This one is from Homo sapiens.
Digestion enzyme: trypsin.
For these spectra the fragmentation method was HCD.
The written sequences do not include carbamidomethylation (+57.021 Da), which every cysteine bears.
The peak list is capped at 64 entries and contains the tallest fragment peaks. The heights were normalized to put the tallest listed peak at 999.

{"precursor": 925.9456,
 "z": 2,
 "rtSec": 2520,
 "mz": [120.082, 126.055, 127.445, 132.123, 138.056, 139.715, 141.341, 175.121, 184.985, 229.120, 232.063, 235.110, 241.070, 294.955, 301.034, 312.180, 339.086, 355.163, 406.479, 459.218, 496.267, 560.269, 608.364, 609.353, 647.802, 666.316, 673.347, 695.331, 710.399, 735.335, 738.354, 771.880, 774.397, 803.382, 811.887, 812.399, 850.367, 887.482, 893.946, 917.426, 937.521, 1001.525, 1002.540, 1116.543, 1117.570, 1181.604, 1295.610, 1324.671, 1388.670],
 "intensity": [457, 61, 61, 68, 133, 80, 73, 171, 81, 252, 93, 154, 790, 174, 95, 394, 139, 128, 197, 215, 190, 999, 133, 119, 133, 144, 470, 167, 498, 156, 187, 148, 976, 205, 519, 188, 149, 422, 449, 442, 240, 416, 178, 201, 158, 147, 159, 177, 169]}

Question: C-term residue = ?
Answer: That is arginine (R).

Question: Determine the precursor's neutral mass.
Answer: 1849.877 Da; that is (m/z − 1.00728) times 2.

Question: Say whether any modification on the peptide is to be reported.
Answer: Yes, the peptide has oxidation on M14.

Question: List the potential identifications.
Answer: IDFSGSQDNLTITM[+15.9949]HR
How sure: 99%

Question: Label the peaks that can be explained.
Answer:
175.12,y1
312.18,y2
459.22,y3
560.27,y4
673.35,y5
774.40,y6
887.48,y7
1001.53,y8
1116.54,y9
1388.67,y12
738.35,y13++
811.89,y14++
229.12,b2
735.34,b7
850.37,b8
496.27,y4-CH4SO
609.35,y5-CH4SO
710.40,y6-CH4SO
937.52,y8-CH4SO
1324.67,y12-CH4SO
803.38,y14-NH3++
893.95,prec-CH4SO++
917.43,prec-NH3++
235.11,internal FS
120.08,Imm-F

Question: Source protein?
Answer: T-cell antigen CD7 (CD7, P09564), residues 88 to 103.

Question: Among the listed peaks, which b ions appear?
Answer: b2, b7 and b8.

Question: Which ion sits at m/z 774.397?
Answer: You are looking at y6 at m/z 774.397, which corresponds to the last 6 residues (TITMHR), charge 1+.

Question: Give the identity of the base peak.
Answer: m/z 560.269: y4, the last 4 residues (TMHR), charge 1+.